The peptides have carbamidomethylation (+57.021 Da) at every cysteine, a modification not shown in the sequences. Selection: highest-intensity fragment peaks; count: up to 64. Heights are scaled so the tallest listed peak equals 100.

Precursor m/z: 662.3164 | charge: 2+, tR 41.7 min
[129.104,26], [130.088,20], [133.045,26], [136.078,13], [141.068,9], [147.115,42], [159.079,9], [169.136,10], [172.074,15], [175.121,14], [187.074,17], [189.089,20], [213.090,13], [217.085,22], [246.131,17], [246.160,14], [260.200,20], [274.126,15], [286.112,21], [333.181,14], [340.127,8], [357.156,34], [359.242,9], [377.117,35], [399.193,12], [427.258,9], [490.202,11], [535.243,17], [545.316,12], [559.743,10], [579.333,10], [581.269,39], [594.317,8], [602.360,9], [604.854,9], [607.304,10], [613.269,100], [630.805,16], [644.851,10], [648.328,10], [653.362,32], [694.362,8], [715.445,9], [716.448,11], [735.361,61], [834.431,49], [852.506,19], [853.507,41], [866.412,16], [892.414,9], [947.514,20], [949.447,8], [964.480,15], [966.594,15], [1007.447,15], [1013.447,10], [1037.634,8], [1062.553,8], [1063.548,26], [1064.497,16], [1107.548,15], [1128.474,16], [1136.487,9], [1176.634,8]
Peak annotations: 147.115 is y1 | 333.181 is y3 | 535.243 is y5 | 648.328 is y6 | 735.361 is y7 | 834.431 is y8 | 947.514 is y9 | 1107.548 is y10 | 217.085 is b2 | 377.117 is b3 | 490.202 is b4 | 129.104 is y1-H2O | 130.088 is y1-NH3 | 189.089 is a2 | 133.045 is immonium C(cam)
Possible peptides:
#1 SECLVSLSDGEK | very high, 99%
Modified residues: only the fixed ones
Chemical formula: C53H90N14O23S
Monoisotopic mass: 1322.6024 Da
Error: +12.0 ppm
Intensity explained: 33%
Cleavages seen: 8 of 11
Protein match: Uncharacterized protein (RAK27_04790, A0AAW9JMZ3)
Order not fixed by the main ion series: S1-E2, S8-D9, G10-E11
Probable co-eluting peptide: NGNAIHIENVIK, charge 2, m/z 661.38; its peaks: 172.074 is b2 | 260.200 is y2 | 357.156 is b4 | 602.360 is y5 | 607.304 is b6 | 715.445 is y6 | 852.506 is y7 | 1062.553 is b10

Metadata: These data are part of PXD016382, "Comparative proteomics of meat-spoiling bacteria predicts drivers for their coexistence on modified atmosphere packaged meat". Sample details: material: bacterial cells; medium: meat simulation medium; time: exponential growth phase. Proteolysis was carried out with trypsin. Instrument: Q Exactive HF-X; fragmentation: HCD.